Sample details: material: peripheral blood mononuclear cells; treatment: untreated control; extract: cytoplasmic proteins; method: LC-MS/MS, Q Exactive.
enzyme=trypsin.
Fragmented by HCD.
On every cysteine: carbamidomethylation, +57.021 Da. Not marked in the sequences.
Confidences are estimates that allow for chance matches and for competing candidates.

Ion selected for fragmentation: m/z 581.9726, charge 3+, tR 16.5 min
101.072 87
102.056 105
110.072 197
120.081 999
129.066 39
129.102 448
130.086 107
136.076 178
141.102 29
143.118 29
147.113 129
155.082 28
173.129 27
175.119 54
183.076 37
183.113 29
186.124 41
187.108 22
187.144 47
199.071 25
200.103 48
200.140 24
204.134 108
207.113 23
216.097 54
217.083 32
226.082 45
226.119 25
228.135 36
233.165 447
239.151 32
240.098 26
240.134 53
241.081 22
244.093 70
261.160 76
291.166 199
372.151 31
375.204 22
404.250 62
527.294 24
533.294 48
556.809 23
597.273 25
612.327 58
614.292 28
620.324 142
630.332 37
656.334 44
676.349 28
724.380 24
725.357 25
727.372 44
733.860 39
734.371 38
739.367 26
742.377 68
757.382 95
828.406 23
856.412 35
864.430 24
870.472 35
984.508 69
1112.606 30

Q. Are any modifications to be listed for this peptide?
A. No, none.

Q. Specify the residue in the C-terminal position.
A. Lysine, written K.

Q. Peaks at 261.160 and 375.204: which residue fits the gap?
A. Observed 114.044, residue mass 114.043, matched to asparagine (N).

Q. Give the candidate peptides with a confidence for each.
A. FLNEQKNLHSEISGK
Confidence in the match: 0.99

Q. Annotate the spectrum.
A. 147.113 = y1, 204.134 = y2, 291.166 = y3, 404.250 = y4, 533.294 = y5, 620.324 = y6, 757.382 = y7, 870.472 = y8, 984.508 = y9, 1112.606 = y10, 556.809 = y10²⁺, 742.377 = y13²⁺, 261.160 = b2, 375.204 = b3, 727.372 = b12²⁺, 129.102 = y1-H2O, 130.086 = y1-NH3, 186.124 = y2-H2O, 187.108 = y2-NH3, 739.367 = y7-H2O, 612.327 = y11-NH3²⁺, 676.349 = y12-H2O²⁺, 733.860 = y13-NH3²⁺, 614.292 = b5-H2O, 233.165 = a2, 199.071 = SE-H2O internal, 200.140 = LN-CO internal, 216.097 = NE-CO internal, 217.083 = SE internal, 226.082 = NE-H2O internal, 228.135 = LN internal, 244.093 = NE internal, 372.151 = NEQ internal, 101.072 = imm Q, 102.056 = imm E, 110.072 = imm H, 120.081 = imm F